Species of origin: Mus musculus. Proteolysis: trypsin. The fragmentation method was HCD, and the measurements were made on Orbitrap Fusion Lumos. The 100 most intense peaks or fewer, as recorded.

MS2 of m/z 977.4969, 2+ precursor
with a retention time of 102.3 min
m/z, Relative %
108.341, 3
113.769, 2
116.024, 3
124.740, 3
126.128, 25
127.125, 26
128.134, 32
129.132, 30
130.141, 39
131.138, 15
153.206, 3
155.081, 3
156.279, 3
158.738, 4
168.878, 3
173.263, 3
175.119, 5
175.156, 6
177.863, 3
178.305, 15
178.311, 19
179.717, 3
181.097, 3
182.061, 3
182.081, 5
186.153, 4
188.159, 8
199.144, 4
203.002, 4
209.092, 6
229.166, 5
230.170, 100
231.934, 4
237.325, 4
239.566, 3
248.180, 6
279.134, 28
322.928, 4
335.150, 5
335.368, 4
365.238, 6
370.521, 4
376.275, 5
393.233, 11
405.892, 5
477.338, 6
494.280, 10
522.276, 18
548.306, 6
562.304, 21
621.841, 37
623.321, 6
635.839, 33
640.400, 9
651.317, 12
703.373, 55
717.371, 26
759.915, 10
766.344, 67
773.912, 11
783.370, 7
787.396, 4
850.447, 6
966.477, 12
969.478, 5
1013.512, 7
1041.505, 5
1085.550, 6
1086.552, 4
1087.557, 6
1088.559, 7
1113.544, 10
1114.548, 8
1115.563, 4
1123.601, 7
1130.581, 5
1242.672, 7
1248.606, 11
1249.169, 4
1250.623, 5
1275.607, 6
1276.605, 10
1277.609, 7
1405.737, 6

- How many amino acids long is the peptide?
  The peptide is 11 residues long.

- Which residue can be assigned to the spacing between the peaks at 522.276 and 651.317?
  The separation is 129.041, consistent with glutamate (E) at residue mass 129.043.

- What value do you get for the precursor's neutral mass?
  Using (m/z − 1.00728) × 2, the mass is 1952.979 Da.

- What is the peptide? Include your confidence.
  1. (tmt)-YEEDK(tmt)FYLEPY, almost certain

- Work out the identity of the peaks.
  230.170	tag ion
766.344	b4
130.141	reporter
635.839	b6^2
128.134	reporter
129.132	reporter
279.134	y2
717.371	b7^2
127.125	reporter
126.128	reporter
562.304	b5^2
522.276	b2
131.138	reporter
651.317	b3
773.912	b8^2
393.233	b1
494.280	a2
1123.601	b5
365.238	a1
623.321	a3
182.081	y1

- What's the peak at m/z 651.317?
  Peak at m/z 651.317, assigned b3: the first 3 residues (YEE), charge 1+.